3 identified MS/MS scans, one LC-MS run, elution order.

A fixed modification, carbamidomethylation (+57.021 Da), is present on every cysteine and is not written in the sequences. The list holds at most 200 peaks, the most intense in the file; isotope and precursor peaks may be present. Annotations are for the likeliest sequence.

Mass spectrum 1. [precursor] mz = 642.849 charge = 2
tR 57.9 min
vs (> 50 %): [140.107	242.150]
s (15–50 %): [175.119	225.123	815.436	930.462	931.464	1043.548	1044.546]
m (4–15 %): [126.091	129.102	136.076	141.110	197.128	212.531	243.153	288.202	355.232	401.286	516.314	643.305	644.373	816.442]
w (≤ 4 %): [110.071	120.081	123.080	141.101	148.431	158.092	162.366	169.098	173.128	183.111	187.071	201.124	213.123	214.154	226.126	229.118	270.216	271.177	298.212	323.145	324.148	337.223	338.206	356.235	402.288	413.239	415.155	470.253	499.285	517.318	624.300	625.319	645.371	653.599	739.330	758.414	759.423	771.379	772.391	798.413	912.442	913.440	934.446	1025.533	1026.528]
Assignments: 175.119 y1 | 288.202 y2 | 401.286 y3 | 516.314 y4 | 758.414 y6 | 815.436 y7 | 930.462 y8 | 1043.548 y9 | 242.150 b2 | 355.232 b3 | 158.092 y1-NH3 | 271.177 y2-NH3 | 499.285 y4-NH3 | 798.413 y7-NH3 | 913.440 y8-NH3 | 1025.533 y9-H2O | 225.123 b2-NH3 | 337.223 b3-H2O | 338.206 b3-NH3 | 624.300 b6-NH3 | 214.154 a2 | 201.124 int(LD-CO) | 229.118 int(LD) | 270.216 int(K(prop)L-CO) | 298.212 int(K(prop)L) | 413.239 int(K(prop)LD) | 415.155 int(DGNQ) | 226.126 b2-NH3 isotope | 243.153 b2 isotope | 356.235 b3 isotope | 402.288 y3 isotope | 517.318 y4 isotope | 759.423 y6 isotope | 816.442 y7 isotope | 931.464 y8 isotope | 1026.528 y9-H2O isotope | 1044.546 y9 isotope
Peptide: GK(prop)LDGNQDLIR
Confidence: 0.90
Other candidates: none found
PTMs: propionylation on K2; Calculated monoisotopic mass: 1283.6834 Da

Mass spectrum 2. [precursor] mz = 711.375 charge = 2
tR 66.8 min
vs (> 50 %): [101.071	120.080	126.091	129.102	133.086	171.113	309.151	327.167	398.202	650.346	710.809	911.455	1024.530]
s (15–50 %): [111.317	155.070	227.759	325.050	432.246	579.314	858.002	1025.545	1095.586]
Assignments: 432.246 y3 | 579.314 y4 | 650.346 y5 | 911.455 y7 | 1024.530 y8 | 1095.586 y9 | 327.167 b3 | 398.202 b4 | 129.102 y1-H2O | 309.151 b3-H2O | 171.113 a2 | 101.071 immonium Q | 120.080 immonium F | 126.091 immonium K(ac)-NH3
Peptide: PTQALNFAFK(ac)DK
Confidence: 0.98
Other candidates: none found
PTMs: acetylation on K10; Calculated monoisotopic mass: 1420.7351 Da

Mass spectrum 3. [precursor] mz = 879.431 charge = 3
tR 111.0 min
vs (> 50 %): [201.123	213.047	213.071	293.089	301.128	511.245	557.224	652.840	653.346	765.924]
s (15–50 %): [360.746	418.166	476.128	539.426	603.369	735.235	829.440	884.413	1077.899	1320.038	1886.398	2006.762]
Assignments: 293.089 y2 | 301.128 b2 | 884.413 b7 | 511.245 b8++ | 652.840 b11++ | 765.924 b13++ | 829.440 b15-NH3++ | 653.346 b11++ isotope
Peptide: HYLDQLNHILGILGSPSQEDLNC
Confidence: 0.90
Other candidates: none found
PTMs: only the fixed ones; Calculated monoisotopic mass: 2635.2701 Da

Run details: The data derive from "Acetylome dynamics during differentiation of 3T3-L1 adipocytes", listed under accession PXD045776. The sample comes from Mus musculus. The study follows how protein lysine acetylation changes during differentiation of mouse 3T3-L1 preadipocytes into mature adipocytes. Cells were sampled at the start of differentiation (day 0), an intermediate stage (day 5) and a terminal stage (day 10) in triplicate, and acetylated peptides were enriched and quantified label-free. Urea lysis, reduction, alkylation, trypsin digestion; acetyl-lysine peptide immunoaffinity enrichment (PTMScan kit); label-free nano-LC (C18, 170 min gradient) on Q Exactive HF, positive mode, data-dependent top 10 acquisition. Experimental condition: strain: 3T3-L1; material: differentiating adipocyte cells; extract: acetyl-lysine peptide immunoaffinity enrichment. Proteolysis: trypsin. The instrument used was Q Exactive HF.